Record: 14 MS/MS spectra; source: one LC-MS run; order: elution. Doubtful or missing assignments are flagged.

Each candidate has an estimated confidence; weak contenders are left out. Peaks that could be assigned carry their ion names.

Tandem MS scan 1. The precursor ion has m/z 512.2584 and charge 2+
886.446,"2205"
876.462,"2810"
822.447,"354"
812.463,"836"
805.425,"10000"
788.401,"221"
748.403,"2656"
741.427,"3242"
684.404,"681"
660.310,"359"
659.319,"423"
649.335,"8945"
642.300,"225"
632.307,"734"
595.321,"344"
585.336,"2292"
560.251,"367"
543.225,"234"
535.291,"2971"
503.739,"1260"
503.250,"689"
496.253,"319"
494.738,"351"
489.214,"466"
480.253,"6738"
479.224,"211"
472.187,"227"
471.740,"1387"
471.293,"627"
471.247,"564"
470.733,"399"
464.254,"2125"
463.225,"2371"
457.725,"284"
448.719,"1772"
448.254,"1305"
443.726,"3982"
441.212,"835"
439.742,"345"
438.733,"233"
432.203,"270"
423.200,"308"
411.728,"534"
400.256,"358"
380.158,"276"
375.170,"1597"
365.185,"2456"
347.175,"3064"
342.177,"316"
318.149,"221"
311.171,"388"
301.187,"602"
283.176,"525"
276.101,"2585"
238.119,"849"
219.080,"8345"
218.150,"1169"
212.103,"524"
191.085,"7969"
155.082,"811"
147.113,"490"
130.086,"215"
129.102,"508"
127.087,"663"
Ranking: unassigned
Several fragments fit a peptide of similar m/z: M[Oxidation]AGVNAVM[Oxidation]AK [z=2] - y1 147.113, y2 218.150, b2 219.080, b3 276.101, y3 365.185, b4 375.170, y4 464.254, b5 489.214, y5 535.291, b6 560.251, y6 649.335, b7 659.319, y7 748.403, y8 805.425, y9 876.462

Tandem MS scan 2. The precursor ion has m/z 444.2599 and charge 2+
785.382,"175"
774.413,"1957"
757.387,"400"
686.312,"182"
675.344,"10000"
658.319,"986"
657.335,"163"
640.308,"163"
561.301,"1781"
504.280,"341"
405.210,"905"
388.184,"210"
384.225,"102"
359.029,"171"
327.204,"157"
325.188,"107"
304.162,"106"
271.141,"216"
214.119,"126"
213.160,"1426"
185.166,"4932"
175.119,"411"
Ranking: unknown
Several fragments fit a peptide of similar m/z: IVNGVTER [z=2] - y1 175.119, b2 213.160, y2 304.162, b3 327.204, b4 384.225, y3 405.210, y4 504.280, y5 561.301, y6 675.344, y7 774.413

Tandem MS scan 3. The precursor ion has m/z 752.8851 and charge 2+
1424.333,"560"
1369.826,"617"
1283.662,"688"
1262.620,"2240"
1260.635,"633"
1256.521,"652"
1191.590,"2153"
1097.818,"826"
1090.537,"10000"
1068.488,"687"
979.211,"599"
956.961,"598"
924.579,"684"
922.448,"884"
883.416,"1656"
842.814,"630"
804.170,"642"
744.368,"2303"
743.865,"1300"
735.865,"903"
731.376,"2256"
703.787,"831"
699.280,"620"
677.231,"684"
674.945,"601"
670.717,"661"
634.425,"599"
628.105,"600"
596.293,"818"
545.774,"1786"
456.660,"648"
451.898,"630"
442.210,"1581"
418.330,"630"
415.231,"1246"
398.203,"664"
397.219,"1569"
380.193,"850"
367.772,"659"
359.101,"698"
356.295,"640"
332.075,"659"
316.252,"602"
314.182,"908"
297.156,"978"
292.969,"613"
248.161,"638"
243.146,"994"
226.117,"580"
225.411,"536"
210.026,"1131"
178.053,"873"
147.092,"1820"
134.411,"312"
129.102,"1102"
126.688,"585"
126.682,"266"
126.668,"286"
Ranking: unidentified

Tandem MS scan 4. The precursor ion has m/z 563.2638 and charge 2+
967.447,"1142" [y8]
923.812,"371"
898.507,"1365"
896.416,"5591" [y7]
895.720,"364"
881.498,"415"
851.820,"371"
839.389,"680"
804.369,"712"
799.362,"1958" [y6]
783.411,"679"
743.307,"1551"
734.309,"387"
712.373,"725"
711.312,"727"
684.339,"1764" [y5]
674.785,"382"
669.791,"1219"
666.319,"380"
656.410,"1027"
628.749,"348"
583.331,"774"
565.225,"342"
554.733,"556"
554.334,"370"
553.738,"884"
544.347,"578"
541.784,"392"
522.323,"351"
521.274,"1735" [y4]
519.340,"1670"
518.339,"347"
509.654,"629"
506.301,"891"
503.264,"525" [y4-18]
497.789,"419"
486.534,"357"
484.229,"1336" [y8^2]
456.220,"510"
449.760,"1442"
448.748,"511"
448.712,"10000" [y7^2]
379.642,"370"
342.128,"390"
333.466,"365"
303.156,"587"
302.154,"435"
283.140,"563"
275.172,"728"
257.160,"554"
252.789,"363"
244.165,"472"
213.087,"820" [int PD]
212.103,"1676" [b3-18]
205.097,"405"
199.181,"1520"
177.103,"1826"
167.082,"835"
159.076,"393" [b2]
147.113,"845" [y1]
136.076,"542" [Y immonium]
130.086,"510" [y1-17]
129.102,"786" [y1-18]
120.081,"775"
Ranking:
* ASAPDYPNYK	0.95
Precursor mass error: -0.7 ppm
Intensity explained: 47%
Species: Dehalococcoides mccartyi

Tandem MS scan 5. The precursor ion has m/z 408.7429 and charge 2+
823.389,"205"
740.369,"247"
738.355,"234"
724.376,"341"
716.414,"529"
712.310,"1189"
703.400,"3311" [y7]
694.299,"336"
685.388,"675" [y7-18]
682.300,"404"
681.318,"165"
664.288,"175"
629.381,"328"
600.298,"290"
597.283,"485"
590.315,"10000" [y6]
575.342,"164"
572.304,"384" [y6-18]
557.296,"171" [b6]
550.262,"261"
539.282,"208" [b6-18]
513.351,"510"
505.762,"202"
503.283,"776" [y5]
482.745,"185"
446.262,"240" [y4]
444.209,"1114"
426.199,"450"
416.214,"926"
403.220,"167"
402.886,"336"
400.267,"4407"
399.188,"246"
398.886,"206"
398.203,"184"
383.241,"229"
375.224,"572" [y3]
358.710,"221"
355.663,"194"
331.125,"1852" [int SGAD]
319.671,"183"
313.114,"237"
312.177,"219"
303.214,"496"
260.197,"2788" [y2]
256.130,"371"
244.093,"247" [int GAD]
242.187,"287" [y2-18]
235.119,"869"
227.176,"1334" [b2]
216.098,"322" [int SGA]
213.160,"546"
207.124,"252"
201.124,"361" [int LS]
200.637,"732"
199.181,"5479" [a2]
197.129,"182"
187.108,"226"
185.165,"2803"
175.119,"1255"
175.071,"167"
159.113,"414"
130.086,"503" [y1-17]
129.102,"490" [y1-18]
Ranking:
* ILSGADLK	0.90
Precursor mass error: -4.9 ppm
Intensity explained: 56%
Species: Dehalococcoides mccartyi

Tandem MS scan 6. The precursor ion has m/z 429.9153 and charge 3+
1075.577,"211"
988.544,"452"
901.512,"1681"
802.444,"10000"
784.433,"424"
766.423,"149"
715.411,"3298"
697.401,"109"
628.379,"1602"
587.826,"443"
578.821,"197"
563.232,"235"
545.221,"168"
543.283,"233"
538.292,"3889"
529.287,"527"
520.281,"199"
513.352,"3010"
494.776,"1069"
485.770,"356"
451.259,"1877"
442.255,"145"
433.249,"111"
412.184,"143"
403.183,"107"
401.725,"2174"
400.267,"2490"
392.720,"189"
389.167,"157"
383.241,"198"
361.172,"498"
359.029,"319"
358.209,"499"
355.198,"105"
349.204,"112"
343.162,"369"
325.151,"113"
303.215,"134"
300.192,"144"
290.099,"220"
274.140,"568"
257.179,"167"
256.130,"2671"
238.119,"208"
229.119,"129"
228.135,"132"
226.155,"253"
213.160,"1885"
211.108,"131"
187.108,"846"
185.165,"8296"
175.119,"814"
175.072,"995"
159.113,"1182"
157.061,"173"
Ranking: unidentified

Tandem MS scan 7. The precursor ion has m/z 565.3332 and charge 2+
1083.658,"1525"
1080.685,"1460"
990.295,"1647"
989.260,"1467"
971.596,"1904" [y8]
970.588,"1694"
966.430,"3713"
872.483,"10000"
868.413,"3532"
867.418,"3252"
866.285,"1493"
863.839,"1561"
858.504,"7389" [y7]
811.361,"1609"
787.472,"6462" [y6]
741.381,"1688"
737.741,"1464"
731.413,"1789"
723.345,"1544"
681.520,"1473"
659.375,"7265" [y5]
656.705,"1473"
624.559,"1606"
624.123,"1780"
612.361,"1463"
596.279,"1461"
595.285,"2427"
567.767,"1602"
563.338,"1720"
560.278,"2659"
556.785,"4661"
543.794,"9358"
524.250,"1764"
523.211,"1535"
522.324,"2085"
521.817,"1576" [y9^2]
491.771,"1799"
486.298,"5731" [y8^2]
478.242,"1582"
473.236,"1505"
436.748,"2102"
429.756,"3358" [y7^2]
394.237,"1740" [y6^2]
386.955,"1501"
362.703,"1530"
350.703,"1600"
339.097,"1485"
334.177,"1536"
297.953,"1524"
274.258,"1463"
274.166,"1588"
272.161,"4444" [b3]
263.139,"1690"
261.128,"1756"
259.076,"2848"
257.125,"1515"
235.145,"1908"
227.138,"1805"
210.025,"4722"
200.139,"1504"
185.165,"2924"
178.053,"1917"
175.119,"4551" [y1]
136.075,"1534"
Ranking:
* SALAKEEILR	0.90
Precursor mass error: +1.4 ppm
Intensity explained: 27%
Species: Dehalococcoides mccartyi

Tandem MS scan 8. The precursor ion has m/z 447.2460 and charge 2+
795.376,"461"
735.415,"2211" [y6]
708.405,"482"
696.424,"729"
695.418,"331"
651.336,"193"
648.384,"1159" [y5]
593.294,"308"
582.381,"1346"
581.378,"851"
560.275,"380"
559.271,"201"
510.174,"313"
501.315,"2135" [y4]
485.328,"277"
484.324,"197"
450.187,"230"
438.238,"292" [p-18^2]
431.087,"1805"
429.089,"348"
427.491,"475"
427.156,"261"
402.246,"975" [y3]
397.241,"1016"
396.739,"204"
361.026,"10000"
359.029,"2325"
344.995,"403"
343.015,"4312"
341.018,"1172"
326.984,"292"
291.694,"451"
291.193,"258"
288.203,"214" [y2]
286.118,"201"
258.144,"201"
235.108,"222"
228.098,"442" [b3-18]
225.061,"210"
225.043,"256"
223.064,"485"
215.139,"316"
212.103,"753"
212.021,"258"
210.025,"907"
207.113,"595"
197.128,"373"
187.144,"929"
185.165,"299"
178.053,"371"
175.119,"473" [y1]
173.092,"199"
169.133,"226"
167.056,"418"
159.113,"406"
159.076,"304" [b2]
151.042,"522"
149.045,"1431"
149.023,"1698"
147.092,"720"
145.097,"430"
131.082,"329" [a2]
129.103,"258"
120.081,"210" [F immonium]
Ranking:
* GTSFVNLR	0.95
Precursor mass error: +0.9 ppm
Intensity explained: 17%
Species: Dehalococcoides mccartyi

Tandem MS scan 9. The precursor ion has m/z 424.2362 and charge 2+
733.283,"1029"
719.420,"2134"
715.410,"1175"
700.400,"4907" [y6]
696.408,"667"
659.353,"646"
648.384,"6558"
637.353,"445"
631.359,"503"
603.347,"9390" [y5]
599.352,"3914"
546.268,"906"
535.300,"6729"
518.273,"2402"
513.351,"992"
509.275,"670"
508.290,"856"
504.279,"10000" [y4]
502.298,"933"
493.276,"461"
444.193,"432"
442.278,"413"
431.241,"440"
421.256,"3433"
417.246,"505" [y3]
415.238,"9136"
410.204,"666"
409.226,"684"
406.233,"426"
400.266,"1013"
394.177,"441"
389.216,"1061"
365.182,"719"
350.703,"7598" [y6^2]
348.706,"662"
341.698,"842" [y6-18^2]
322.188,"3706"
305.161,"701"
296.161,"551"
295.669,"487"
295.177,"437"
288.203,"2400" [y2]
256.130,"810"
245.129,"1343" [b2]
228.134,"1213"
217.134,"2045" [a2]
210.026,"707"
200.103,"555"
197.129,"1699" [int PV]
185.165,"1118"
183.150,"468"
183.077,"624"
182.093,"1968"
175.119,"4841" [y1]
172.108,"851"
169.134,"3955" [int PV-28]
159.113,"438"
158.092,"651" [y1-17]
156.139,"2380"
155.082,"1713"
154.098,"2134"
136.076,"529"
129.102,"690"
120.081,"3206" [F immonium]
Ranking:
* FPVSELR	0.98
Precursor mass error: -2.5 ppm
Intensity explained: 42%
Species: Dehalococcoides mccartyi
Another precursor seems to contribute: QALNVFR [z=2] - b2 200.103, y2 322.188, y3 421.256, y4 535.300, y5 648.384, y6 719.420

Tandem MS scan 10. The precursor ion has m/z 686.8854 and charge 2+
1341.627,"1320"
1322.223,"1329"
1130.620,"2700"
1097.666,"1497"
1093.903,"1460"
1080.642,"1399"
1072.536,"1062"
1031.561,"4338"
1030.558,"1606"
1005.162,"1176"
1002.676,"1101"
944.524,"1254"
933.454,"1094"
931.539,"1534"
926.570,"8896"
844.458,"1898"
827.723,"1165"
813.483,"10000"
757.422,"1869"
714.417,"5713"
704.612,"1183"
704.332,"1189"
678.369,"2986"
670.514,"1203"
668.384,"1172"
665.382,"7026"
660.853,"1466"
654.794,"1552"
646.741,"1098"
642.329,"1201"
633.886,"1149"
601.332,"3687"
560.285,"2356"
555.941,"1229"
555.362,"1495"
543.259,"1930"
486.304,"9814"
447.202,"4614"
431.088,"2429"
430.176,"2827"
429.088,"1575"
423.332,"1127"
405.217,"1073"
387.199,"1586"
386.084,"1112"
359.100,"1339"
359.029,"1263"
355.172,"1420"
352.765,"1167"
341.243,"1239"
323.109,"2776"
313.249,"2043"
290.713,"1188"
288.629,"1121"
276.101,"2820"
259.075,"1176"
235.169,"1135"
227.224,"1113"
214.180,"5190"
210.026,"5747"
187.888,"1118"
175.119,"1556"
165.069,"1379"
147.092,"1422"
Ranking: unknown

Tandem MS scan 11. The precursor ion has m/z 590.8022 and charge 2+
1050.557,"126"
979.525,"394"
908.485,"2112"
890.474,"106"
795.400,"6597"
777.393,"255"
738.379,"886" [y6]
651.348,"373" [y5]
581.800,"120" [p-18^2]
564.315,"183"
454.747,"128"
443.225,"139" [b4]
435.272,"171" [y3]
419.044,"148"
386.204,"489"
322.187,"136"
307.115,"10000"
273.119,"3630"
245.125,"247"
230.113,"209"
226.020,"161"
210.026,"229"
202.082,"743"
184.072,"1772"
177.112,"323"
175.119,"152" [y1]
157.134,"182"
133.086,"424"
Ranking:
* QSNISTDFLR	0.80

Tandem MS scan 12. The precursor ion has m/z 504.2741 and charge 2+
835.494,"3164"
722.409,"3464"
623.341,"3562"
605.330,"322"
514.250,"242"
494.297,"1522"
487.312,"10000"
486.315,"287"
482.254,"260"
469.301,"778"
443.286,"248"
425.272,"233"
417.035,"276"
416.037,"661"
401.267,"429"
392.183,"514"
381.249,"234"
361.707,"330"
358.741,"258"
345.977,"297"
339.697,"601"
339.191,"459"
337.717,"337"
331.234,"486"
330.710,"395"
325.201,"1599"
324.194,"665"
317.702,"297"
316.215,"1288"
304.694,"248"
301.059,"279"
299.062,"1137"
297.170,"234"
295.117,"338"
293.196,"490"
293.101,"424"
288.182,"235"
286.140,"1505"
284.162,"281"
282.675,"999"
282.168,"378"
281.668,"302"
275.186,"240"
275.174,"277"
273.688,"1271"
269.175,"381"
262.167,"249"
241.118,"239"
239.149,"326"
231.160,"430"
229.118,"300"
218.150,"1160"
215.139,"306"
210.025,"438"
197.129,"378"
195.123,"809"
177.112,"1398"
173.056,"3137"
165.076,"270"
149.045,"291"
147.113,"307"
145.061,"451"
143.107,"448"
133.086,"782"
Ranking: none found

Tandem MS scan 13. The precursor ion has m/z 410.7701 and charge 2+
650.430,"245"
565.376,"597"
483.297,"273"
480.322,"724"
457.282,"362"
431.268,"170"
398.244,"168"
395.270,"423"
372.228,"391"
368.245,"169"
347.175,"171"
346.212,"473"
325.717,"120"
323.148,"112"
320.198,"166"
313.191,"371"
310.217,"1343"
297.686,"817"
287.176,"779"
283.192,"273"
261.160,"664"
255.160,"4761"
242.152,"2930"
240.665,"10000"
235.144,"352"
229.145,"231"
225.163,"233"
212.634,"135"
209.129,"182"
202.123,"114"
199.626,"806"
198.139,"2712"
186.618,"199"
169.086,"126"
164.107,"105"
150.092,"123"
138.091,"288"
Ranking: not identified

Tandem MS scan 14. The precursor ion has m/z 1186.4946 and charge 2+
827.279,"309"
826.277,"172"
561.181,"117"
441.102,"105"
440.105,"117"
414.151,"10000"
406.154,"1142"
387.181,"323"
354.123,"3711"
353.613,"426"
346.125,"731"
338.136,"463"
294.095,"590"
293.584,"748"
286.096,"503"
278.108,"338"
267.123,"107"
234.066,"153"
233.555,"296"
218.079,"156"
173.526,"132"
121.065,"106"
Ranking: no peptide assigned

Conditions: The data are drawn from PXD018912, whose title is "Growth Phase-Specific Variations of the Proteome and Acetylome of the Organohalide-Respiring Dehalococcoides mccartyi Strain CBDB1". The sample originates from Dehalococcoides mccartyi CBDB1. The study examines how the proteome and the lysine acetylome of the organohalide-respiring bacterium Dehalococcoides mccartyi strain CBDB1 change across growth phases when it grows on 1,2,3-trichlorobenzene. Triplicate cultures were harvested in exponential and stationary phase. A second experiment also covered the inoculum and a control culture without electron acceptor, alongside transcript quantification of reductive dehalogenase genes. The proteins were cleaved with trypsin.